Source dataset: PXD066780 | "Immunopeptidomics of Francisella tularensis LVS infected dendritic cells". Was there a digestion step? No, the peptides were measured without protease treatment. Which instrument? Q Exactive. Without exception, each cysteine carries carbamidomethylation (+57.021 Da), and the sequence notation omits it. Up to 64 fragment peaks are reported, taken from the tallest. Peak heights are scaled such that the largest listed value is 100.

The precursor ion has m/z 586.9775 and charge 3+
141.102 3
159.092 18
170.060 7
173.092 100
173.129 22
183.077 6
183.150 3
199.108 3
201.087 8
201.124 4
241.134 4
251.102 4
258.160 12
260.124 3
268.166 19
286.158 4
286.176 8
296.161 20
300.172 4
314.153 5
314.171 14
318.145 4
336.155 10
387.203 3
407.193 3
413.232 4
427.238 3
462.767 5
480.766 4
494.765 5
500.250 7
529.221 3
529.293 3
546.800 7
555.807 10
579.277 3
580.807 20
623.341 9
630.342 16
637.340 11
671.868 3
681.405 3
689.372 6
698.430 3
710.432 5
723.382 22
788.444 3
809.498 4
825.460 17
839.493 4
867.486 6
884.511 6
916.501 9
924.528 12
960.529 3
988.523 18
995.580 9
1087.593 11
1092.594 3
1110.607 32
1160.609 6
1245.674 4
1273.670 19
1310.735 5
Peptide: (+42.01)-ASIWVGPRGTIKDYPG (0.90)
Mods: acetylation on the N-terminus
Theoretical neutral mass: 1757.9101 Da
Precursor mass error: +0.3 ppm
Matched intensity: 55%
Cleavages seen: 7 of 15
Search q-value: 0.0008
Organism: Mus musculus
Measured neutral mass: 1757.911 Da
Fragment annotation: Imm-W at 159.092 | y2 at 173.092 | int. SI-CO at 173.129 | b2-H2O at 183.077 | b2 at 201.087 | int. SI at 201.124 | int. WV-CO at 258.160 | int. WV at 286.158 | a3 at 286.176 | b3-H2O at 296.161 | int. IW at 300.172 | b3 at 314.171 | y3-H2O at 318.145 | y3 at 336.155 | int. SIW at 387.203 | int. KDY at 407.193 | y9-H2O²⁺ at 494.765 | b4 at 500.250 | y5 at 579.277 | y11²⁺ at 580.807 | y12²⁺ at 630.342 | y13²⁺ at 723.382 | y9-H2O at 988.523 | y11 at 1160.609